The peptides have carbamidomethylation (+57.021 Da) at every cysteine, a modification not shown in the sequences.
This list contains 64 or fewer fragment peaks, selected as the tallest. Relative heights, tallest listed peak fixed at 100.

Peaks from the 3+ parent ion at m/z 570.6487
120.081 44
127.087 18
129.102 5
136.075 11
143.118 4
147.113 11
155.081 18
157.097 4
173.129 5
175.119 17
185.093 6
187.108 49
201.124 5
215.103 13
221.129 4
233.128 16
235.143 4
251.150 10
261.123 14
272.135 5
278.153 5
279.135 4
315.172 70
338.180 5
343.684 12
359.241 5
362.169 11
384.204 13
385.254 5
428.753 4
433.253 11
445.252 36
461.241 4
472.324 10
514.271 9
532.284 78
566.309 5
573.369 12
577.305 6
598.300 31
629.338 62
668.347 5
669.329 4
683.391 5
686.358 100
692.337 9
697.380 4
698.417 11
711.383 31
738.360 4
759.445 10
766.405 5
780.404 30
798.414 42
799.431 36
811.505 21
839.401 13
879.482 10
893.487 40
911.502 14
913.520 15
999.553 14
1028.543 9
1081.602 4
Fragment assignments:
120.081 → imm F
127.087 → int(GP-CO)
129.102 → int(GV-CO)
155.081 → int(GP)
157.097 → int(GV)
173.129 → int(IS-CO)
175.119 → y1
185.093 → int(PS)
187.108 → a2
201.124 → int(IS)
215.103 → b2
251.150 → int(HI)
272.135 → y2-NH3
315.172 → y6 2+
338.180 → int(HIS)
343.684 → y7 2+
362.169 → b3
384.204 → int(FVH)
445.252 → y4
461.241 → b4
514.271 → y5-H2O
532.284 → y5
598.300 → b5
629.338 → y6
668.347 → y7-H2O
669.329 → y7-NH3
683.391 → a6
686.358 → y7
711.383 → b6
780.404 → b7-H2O
798.414 → b7
893.487 → b8-H2O
911.502 → b8
999.553 → y10
1081.602 → b10
Shortlist:
1) DVFVHISILGPSGVNR 99%
Mods: none | Precursor error: -1.0 ppm | Intensity explained: 75% | Bond coverage: 12 of 15 | Observed mass: 1708.924 Da | Order taken from the database: D1-V2, G13-N15

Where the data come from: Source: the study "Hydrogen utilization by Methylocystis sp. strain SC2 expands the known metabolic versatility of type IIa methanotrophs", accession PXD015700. In terms of species, the sample is from Methylocystis hydrogenophila. Conditions of this sample: strain: SC2; material: cells. Proteolysis: trypsin. What were the spectra measured on? Q Exactive.